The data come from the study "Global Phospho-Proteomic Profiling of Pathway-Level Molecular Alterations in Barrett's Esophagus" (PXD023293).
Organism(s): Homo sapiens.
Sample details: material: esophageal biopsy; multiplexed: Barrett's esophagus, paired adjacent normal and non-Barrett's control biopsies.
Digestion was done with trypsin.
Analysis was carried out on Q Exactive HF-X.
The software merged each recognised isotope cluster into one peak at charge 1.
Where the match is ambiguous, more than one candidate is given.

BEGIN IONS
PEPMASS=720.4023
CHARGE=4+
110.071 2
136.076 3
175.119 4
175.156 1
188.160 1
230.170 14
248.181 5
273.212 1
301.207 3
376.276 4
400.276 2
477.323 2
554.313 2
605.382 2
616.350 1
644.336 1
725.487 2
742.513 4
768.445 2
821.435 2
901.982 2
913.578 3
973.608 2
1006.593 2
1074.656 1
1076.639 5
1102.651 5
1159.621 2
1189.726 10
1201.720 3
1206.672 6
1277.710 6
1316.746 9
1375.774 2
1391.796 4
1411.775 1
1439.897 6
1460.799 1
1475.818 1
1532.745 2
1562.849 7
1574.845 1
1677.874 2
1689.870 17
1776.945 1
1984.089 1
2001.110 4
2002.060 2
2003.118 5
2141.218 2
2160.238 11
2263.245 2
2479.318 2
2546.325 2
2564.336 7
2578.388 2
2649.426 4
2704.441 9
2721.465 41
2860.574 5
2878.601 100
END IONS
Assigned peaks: {"2878.60": "parent", "1689.87": "b(12)", "230.17": "whole tag", "1189.73": "y(8)", "1316.75": "b(8)", "1562.85": "y(12)", "1102.65": "b(6)", "1076.64": "y(7)", "742.51": "y(4)", "175.12": "y(1)", "1201.72": "b(7)", "301.21": "b(1)", "136.08": "Y immonium", "913.58": "y(6)", "725.49": "y(4)-NH3", "2479.32": "y(18)", "973.61": "b(5)", "2578.39": "y(19)", "400.28": "b(2)", "2263.25": "y(16)", "901.98": "b(13)^2", "1677.87": "y(13)", "1074.66": "a(6)", "1776.95": "y(14)", "1475.82": "y(11)", "616.35": "b(4)", "1574.85": "b(11)", "273.21": "a(1)", "1460.80": "b(10)"}
Call: (+229.16)-AVSEK(+229.16)EVDSGNDIYGNPIK(+229.16)R
Reliability: 0.99
Other candidates: none
Chemical formula: C117[13C]12H211N30[15N]3O40 | Bonds covered: 15 of 19 | Observed mass: 2877.580 Da | Order not fixed by the main ion series: S3-E4, G15-N16, P17-K19